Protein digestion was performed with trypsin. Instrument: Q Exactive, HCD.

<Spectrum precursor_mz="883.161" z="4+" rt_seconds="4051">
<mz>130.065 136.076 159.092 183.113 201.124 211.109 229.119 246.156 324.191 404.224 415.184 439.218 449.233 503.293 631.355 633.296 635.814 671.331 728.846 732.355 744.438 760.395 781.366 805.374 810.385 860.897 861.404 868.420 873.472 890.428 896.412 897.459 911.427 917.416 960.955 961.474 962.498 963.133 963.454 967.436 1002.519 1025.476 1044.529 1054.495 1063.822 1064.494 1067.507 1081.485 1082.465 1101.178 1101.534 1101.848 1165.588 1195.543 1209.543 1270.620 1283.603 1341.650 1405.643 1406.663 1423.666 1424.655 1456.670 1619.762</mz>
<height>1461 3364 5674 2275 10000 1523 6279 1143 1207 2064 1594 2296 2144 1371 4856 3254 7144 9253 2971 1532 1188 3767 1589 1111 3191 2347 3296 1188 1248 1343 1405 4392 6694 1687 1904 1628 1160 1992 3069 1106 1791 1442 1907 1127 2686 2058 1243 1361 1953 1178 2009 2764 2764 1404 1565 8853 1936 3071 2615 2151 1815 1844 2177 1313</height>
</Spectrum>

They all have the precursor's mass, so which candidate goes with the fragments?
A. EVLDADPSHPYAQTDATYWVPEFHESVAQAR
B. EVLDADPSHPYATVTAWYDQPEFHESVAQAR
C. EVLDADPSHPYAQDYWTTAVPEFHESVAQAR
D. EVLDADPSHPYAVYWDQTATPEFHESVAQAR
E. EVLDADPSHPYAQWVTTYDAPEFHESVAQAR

E: EVLDADPSHPYAQWVTTYDAPEFHESVAQAR. b and y ions that find a matching peak: 13 for A, 14 for B, 13 for C, 12 for D and 23 for E.

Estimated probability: 0.99
Ion assignments:
  246.156 y2
  631.355 y6
  760.395 y7
  897.459 y8
  449.233 y8++
  1044.529 y9
  1270.620 y11
  635.814 y11++
  1341.650 y12
  671.331 y12++
  1456.670 y13
  728.846 y13++
  1619.762 y14
  810.385 y14++
  860.897 y15++
  911.427 y16++
  960.955 y17++
  1283.603 y22++
  963.133 y25+++
  1101.178 y29+++
  229.119 b2
  1423.666 b13
  805.374 b14++
  211.109 b2-H2O
  324.191 b3-H2O
  439.218 b4-H2O
  1405.643 b13-H2O
  896.412 b16-H2O++
  201.124 a2
  415.184 int. LDAD
  136.076 imm. Y
  159.092 imm. W
  861.404 y15++ 13C